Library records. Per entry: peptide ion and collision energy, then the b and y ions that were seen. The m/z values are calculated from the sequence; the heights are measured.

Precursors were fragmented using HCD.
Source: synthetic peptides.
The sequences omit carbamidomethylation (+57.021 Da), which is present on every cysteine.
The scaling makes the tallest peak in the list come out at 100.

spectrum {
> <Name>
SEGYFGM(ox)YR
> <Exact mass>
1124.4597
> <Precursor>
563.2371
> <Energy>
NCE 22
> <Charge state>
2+
m/z          intensità    assegnazione
175.119      4            y1
217.082      100          b2
274.103      42           b3
338.182      6            y2
345.157      9            y5 2+
426.689      5            y6 2+
437.167      25           b4
455.200      18           y7 2+
485.218      4            y3
519.721      5            y8 2+
542.239      59           y4
584.235      9            b5
641.257      1            b6
689.308      80           y5
788.292      1            b7
852.371      11           y6
909.392      77           y7
951.355      1            b8
1038.435     1            y8
}

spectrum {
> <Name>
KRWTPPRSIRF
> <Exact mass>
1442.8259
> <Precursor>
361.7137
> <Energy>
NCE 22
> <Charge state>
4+
m/z          intensità    assegnazione
166.086      5            y1
236.145      1            b3 2+
285.203      1            b2
286.669      1            b4 2+
291.508      8            y7 3+
308.184      1            b7 3+
322.187      1            y2
335.195      1            b5 2+
387.217      2            y9 3+
388.232      27           y6 2+
436.759      100          y7 2+
439.251      21           y10 3+
487.283      7            y8 2+
522.303      4            y4
572.330      1            b4
580.322      10           y9 2+
}

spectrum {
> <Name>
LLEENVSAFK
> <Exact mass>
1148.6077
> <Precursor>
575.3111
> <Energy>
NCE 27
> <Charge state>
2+
m/z          intensità    assegnazione
147.113      6            y1
227.175      74           b2
294.181      8            y2
333.184      1            y6 2+
356.218      8            b3
365.218      7            y3
397.706      1            y7 2+
452.250      24           y4
462.227      3            y8 2+
485.261      2            b4
518.769      12           y9 2+
551.319      6            y5
599.304      1            b5
665.362      13           y6
698.372      1            b6
785.404      1            b7
794.404      26           y7
856.441      1            b8
923.447      100          y8
1003.509     1            b9
1036.531     16           y9
}

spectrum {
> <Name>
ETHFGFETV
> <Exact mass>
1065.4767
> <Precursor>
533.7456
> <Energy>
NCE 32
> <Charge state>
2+
m/z          intensità    assegnazione
110.071      21           Imm-H
118.086      75           y1
219.134      100          y2
231.098      9            b2
348.177      1            y3
360.161      5            b6 2+
368.156      56           b3
424.682      3            b7 2+
469.224      13           y8 2+
475.206      3            b8 2+
515.225      31           b4
572.246      34           b5
719.315      54           b6
836.394      1            y7
848.357      68           b7
949.405      14           b8
}

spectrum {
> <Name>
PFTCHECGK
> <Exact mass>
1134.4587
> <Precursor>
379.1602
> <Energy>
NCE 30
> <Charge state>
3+
m/z          intensità    assegnazione
147.113      95           y1
204.134      21           y2
364.165      67           y3
395.652      69           y6 2+
446.176      74           y7 2+
493.208      61           y4
630.266      100          y5
790.297      65           y6
}

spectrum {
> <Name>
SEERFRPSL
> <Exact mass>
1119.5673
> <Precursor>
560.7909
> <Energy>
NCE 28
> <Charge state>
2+
m/z          intensità    assegnazione
132.102      1            y1
217.082      9            b2
316.187      13           y3
346.124      1            b3
388.232      18           y6 2+
403.201      19           b6 2+
452.754      100          y7 2+
472.288      3            y4
495.244      7            b8 2+
502.226      4            b4
517.275      1            y8 2+
619.356      9            y5
649.294      1            b5
805.395      3            b6
}

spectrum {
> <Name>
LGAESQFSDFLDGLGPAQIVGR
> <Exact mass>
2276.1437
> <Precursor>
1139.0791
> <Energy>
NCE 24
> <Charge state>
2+
m/z          intensità    assegnazione
171.113      1            b2
175.119      7            y1
232.140      49           y2
242.150      3            b3
331.209      26           y3
371.193      8            b4
444.293      19           y4
458.225      3            b5
572.352      12           y5
586.283      12           b6
643.389      2            y6
733.352      14           b7
740.441      34           y7
797.463      100          y8
820.384      5            b8
846.441      1            y16 2+
910.471      2            y17 2+
910.547      9            y9
935.411      16           b9
953.987      5            y18 2+
967.568      52           y10
1018.508     2            y19 2+
1054.026     3            y20 2+
1082.479     10           b10
1082.595     43           y11
1195.563     8            b11
1195.679     22           y12
1310.590     21           b12
1342.748     17           y13
1367.611     5            b13
1457.775     14           y14
1480.695     17           b14
1537.717     6            b15
1544.807     30           y15
1691.875     20           y16
1705.807     2            b17
1819.934     3            y17
1833.865     4            b18
1906.966     4            y18
1946.949     3            b19
}

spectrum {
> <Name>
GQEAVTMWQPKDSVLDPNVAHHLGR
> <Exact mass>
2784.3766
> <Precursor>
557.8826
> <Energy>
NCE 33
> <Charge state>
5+
m/z          intensità    assegnazione
175.119      6            y1
186.087      24           b2
232.140      5            y2
241.645      4            y4 2+
310.175      19           y5 2+
334.186      28           y9 3+
345.224      8            y3
345.693      6            y6 2+
372.528      1            y10 3+
386.167      5            b4
395.228      8            y7 2+
443.246      1            y12 3+
452.249      14           y8 2+
482.283      18           y4
485.235      4            b5
500.775      100          y9 2+
553.297      2            y15 3+
585.648      4            y16 3+
614.831      8            y11 2+
619.342      19           y5
664.365      2            y12 2+
690.379      26           y6
707.881      2            y13 2+
734.041      2            y19 3+
765.395      3            y14 2+
767.723      5            y20 3+
789.448      8            y7
867.439      1            y23 3+
877.968      6            y16 2+
903.491      4            y8
1000.544     8            y9
1228.655     2            y11
}